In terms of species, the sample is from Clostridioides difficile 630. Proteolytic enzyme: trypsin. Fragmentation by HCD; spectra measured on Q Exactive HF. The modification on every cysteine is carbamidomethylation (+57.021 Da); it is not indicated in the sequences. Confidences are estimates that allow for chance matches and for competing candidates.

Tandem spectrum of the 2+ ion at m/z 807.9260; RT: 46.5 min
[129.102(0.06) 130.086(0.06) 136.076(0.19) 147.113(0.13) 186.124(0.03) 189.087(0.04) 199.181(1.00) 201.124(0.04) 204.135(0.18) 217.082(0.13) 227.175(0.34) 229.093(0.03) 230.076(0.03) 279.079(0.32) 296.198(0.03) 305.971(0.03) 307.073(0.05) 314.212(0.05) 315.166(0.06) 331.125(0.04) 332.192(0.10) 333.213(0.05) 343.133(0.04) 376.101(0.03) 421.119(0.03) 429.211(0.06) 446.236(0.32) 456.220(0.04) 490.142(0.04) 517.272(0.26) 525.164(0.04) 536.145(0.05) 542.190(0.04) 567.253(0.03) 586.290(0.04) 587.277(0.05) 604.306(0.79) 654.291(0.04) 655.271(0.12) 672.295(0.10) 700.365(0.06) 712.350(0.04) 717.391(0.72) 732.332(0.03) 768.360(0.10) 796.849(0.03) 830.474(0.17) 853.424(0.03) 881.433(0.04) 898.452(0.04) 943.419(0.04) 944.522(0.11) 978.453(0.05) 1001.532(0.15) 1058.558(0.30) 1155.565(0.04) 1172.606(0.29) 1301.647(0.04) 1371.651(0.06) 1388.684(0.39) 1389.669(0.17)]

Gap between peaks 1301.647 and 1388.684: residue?
It works out to 87.037, which fits serine (S) (residue mass 87.032).

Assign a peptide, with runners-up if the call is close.
IISENGGNILSANQGK
Confidence: almost certain
Competing matches: nothing close

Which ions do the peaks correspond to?
199.18 (a2) | 604.31 (y6) | 717.39 (y7) | 1388.68 (y14) | 227.18 (b2) | 446.24 (y4) | 1058.56 (y11) | 1172.61 (y12) | 517.27 (y5) | 204.14 (y2) | 830.47 (y8) | 1001.53 (y10) | 217.08 (SE internal) | 147.11 (y1) | 944.52 (y9) | 332.19 (y3) | 768.36 (b8-NH3) | 700.37 (y7-NH3) | 129.10 (y1-H2O) | 130.09 (y1-NH3) | 315.17 (y3-NH3) | 429.21 (y4-NH3) | 1371.65 (y14-NH3) | 587.28 (y6-NH3) | 314.21 (b3) | 586.29 (y6-H2O) | 1155.57 (y12-NH3) | 189.09 (SE-CO internal) | 881.43 (b9-NH3) | 331.13 (SEN internal) | 1301.65 (y13) | 201.12 (IS internal) | 296.20 (b3-H2O) | 229.09 (NGG internal) | 186.12 (y2-H2O)

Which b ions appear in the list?
b2 and b3.

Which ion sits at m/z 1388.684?
mz=1388.684; ion=y14; description=the last 14 residues (SENGGNILSANQGK), charge 1+